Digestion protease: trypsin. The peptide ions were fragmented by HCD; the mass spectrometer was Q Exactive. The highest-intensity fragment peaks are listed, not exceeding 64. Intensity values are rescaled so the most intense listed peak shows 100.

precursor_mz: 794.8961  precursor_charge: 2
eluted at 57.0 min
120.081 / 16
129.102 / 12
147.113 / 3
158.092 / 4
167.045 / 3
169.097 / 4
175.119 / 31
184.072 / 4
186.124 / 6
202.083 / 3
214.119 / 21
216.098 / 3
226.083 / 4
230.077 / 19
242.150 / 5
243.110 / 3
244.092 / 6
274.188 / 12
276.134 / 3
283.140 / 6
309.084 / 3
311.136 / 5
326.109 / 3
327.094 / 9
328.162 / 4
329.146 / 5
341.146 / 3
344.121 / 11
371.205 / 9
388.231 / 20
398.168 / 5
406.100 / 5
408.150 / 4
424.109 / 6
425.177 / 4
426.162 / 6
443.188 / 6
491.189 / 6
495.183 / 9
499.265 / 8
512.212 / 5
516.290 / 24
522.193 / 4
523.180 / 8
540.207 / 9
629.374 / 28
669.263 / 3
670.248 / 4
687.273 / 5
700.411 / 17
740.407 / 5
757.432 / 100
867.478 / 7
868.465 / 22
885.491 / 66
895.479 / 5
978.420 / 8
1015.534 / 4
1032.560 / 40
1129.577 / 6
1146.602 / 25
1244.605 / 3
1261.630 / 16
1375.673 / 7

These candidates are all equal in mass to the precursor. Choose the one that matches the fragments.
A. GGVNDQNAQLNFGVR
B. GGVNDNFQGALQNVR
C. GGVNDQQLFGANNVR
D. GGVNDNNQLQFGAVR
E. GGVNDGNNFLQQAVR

B - GGVNDNFQGALQNVR. Ion types: b and y; matched: 8 for A, 15 for B, 9 for C, 9 for D and 8 for E.

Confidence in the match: very strong
Identified fragments:
120.081,imm. F
158.092,y(1)-NH3
175.119,y(1)
186.124,a(3)
202.083,int. ND-CO
214.119,b(3)
230.077,int. ND
242.150,int. LQ
243.110,int. QN
274.188,y(2)
276.134,int. FQ
311.136,b(4)-NH3
328.162,b(4)
329.146,int. VND
344.121,int. NDN
371.205,y(3)-NH3
388.231,y(3)
425.177,b(5)-H2O
426.162,b(5)-NH3
443.188,b(5)
491.189,int. NDNF
499.265,y(4)-NH3
516.290,y(4)
540.207,b(6)-NH3
629.374,y(5)
687.273,b(7)-NH3
700.411,y(6)
740.407,y(7)-NH3
757.432,y(7)
868.465,y(8)-NH3
885.491,y(8)
1015.534,y(9)-NH3
1032.560,y(9)
1129.577,y(10)-NH3
1146.602,y(10)
1244.605,y(11)-NH3
1261.630,y(11)
1375.673,y(12)